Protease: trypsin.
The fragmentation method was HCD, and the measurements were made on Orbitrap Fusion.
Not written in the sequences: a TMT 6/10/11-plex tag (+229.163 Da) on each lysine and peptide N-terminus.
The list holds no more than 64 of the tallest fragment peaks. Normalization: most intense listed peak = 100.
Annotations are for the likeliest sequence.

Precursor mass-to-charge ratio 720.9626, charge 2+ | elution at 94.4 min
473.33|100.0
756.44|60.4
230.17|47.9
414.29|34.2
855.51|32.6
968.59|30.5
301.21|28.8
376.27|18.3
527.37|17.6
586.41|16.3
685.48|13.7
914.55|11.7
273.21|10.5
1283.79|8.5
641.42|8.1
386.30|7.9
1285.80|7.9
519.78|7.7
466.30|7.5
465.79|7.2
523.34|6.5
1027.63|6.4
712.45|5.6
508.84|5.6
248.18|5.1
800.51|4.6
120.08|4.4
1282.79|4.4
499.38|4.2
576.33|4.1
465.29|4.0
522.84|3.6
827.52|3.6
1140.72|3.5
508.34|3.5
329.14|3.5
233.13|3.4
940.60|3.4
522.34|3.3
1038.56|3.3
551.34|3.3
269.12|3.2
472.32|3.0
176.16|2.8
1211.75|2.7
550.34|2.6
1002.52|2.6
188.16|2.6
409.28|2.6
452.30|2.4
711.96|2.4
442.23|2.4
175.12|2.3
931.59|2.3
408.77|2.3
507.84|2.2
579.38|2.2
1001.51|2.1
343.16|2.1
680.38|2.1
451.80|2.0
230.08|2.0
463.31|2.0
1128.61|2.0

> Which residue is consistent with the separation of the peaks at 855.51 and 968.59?
Here the gap is 113.08, a match for leucine or isoleucine (L/I) with its residue mass of 113.08.

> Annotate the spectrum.
mz,ion
376.27,y(1) +K
473.33,y(2) +P
586.41,y(3) +L
685.48,y(4) +V
800.51,y(5) +D
914.55,y(6) +N
1027.63,y(7) +I
1140.72,y(8) +L
301.21,b(1) +A
414.29,b(2) +L
527.37,b(3) +I
641.42,b(4) +N
756.44,b(5) +D
855.51,b(6) +V
968.59,b(7) +L
273.21,a(1)
386.30,a(2)
499.38,a(3)
827.52,a(6)
940.60,a(7)
711.96,prec-H2O(2+)
712.45,prec-NH3(2+)
230.08,int(ND)
329.14,int(NDV)
343.16,int(IND)
442.23,int(INDV)
230.17,intact tag

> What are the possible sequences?
ALINDVLPK
Chance of being right: 99%

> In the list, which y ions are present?
y1, y2, y3, y4, y5, y6, y7 and y8.

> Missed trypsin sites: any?
There are none.